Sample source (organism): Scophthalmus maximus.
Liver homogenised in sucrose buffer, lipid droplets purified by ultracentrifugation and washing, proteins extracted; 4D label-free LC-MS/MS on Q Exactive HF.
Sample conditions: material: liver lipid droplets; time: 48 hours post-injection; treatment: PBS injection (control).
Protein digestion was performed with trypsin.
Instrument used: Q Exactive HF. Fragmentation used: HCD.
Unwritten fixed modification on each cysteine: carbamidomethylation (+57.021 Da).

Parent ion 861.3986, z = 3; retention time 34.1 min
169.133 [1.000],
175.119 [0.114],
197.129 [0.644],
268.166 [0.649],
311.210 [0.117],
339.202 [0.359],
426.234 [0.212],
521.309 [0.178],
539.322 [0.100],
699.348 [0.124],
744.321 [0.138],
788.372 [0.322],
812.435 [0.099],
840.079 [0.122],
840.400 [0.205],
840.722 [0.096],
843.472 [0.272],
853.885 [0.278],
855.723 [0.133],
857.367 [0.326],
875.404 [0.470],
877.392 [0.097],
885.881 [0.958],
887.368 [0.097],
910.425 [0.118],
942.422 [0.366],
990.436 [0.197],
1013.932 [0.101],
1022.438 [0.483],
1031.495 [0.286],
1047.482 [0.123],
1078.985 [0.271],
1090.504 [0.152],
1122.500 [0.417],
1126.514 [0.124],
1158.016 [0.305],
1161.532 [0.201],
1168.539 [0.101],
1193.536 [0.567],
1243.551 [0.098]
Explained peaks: 169.13: a2+; 175.12: y1+; 197.13: b2+; 268.17: b3+; 311.21: a4+; 339.20: b4+; 426.23: b5+; 521.31: b6-H2O+; 539.32: b6+; 699.35: b7+; 744.32: y14++; 788.37: y7+; 812.44: b8+; 853.89: y17-CH4SO++; 855.72: prec-NH3+++; 857.37: y16++; 875.40: y8+; 885.88: y17++; 910.43: y18-CH4SO++; 942.42: y18++; 990.44: y19-CH4SO++; 1013.93: y19-NH3++; 1022.44: y19++; 1031.50: y10+; 1078.99: y20++; 1090.50: y21-CH4SO++; 1122.50: y21++; 1158.02: y22++; 1161.53: y23-CH4SO++; 1193.54: y23++
Rank 1: PVAASLCIGPEGDM[Oxidation]HGVSPGECAVR (98%)
Modifications: oxidation on M14
Elemental formula: C106H172N32O37S3
Theoretical neutral mass: 2581.1723 Da
Error: +0.6 ppm
Intensity explained: 88%
Backbone bonds with an ion: 13 of 24
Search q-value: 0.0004
Measured neutral mass: 2581.174 Da